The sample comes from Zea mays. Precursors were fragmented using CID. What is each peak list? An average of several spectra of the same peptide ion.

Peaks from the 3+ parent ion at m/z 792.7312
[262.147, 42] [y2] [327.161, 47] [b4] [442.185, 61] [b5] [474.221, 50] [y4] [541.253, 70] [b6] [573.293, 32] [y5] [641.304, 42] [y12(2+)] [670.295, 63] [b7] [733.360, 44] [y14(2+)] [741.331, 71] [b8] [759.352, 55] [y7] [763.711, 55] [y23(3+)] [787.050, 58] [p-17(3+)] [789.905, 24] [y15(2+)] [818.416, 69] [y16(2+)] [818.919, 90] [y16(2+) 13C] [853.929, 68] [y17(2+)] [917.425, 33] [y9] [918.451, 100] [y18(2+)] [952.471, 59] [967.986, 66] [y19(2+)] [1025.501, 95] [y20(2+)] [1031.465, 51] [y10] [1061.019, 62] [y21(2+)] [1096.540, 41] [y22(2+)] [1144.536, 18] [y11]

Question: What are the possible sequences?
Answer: SPAADVEAGLLAHLNSAGEVPDSR
Confidence: 0.99